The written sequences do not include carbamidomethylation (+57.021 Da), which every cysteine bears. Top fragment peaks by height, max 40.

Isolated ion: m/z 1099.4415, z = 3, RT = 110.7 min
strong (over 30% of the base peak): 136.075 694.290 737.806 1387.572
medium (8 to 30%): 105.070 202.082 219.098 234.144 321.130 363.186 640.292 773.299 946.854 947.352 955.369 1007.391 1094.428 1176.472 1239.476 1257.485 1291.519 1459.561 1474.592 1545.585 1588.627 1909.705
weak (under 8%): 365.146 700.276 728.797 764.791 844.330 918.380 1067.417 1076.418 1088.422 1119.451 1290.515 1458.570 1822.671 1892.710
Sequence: [Carbamyl]-GYNHGQGSYSYSNSYNSPGGGGGSDYNYESK
Posterior probability: 0.99
Mods: carbamylation on the N-terminus | Formula: C139H186N40O55 | Intensity explained: 87% | Cleavages seen: 17 of 30
Explained peaks:
136.075  Y immonium
202.082  int(SN)
234.144  y2
363.186  y3
365.146  int(YSN)
640.292  y5
694.290  y14 2+
700.276  b6
728.797  y15-H2O 2+
737.806  y15 2+
764.791  b14-NH3 2+
773.299  b14 2+
844.330  b8
918.380  y7
946.854  b17-NH3 2+
947.352  b17-NH3 2+ iso1
955.369  b17 2+
1007.391  b9
1076.418  b10-H2O
1094.428  b10
1119.451  y10
1176.472  y11
1239.476  b11-H2O
1257.485  b11
1290.515  y13
1291.519  y13 iso1
1387.572  y14
1458.570  b13
1459.561  b13 iso1
1474.592  y15
1545.585  b14
1588.627  y16
1892.710  b17-NH3
1909.705  b17

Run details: The specimen is from Homo sapiens. Sample conditions: material: cells; strain: 143B.TK- and its rho0 derivative (mixed); method: SILAC labelling, Q Exactive; silac mix: rho0 cells versus parental 143B.TK- cells; fraction: pH 5. The proteins were cleaved with trypsin. The method of fragmentation was HCD.